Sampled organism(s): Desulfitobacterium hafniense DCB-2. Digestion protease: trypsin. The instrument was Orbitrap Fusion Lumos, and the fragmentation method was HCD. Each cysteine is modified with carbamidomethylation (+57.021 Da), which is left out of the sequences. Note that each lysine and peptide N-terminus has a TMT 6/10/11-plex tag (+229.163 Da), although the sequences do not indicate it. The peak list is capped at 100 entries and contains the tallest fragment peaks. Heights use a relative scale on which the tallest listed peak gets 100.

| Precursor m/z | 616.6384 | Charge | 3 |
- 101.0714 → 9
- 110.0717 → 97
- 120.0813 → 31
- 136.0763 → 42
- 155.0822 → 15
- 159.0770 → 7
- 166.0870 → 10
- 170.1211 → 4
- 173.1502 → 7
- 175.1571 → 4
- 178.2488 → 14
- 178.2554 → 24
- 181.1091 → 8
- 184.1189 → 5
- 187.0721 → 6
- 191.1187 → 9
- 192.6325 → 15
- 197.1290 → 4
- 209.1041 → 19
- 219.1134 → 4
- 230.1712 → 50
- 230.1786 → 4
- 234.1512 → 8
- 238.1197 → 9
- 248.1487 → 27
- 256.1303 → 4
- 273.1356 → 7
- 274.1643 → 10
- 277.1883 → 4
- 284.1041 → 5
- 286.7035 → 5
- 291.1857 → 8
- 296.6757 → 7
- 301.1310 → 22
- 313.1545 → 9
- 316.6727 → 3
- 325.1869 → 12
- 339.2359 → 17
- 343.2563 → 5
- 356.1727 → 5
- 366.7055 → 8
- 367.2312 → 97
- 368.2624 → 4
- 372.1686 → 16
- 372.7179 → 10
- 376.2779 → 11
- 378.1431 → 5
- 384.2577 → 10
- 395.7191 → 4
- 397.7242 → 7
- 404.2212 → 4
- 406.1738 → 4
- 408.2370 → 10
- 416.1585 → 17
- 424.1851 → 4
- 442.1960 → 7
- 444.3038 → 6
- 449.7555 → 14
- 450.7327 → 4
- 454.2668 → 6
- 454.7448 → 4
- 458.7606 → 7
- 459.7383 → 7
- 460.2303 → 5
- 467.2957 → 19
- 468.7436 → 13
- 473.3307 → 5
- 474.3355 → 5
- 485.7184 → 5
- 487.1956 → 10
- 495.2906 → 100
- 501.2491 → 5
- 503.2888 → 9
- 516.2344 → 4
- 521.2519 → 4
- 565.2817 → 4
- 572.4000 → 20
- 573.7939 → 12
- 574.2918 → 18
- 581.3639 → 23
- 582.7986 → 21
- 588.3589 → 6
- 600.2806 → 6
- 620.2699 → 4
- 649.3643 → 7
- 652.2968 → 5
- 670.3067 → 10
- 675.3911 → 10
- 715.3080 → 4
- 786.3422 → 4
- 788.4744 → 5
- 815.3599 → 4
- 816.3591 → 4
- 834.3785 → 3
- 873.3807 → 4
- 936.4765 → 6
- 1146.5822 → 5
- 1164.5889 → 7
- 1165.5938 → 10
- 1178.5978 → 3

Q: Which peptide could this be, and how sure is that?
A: HQPGTGEIDYHAFF (0.99)

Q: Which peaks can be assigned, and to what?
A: {"101.0714": "imm. Q", "110.0717": "imm. H", "120.0813": "imm. F", "136.0763": "imm. Y", "155.0822": "internal PG", "159.0770": "internal GT", "166.0870": "y1", "181.1091": "internal HA-CO", "184.1189": "b1²⁺", "187.0721": "internal GE", "191.1187": "internal AF-CO", "209.1041": "internal HA", "219.1134": "internal AF", "230.1712": "tag ion", "238.1197": "internal PGT-H2O", "248.1487": "b2²⁺", "256.1303": "internal PGT", "273.1356": "internal YH-CO", "296.6757": "b3²⁺", "301.1310": "internal YH", "313.1545": "y2", "316.6727": "b4-NH3²⁺", "325.1869": "b4²⁺", "339.2359": "a1", "356.1727": "internal HAF", "366.7055": "b5-H2O²⁺", "367.2312": "b1", "372.1686": "internal YHA", "404.2212": "b6²⁺", "416.1585": "internal DYH", "442.1960": "internal PGTGE", "459.7383": "b7-H2O²⁺", "460.2303": "b7-NH3²⁺", "467.2957": "a2", "468.7436": "b7²⁺", "487.1956": "internal DYHA", "495.2906": "b2", "521.2519": "y4", "573.7939": "b9-H2O²⁺", "582.7986": "b9²⁺", "600.2806": "y10²⁺", "649.3643": "b4", "936.4765": "b7", "1146.5822": "b9-H2O", "1164.5889": "b9", "1165.5938": "b9 13C"}

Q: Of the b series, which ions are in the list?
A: b1, b2, b3, b4, b6, b7 and b9.

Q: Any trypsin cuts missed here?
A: None were missed.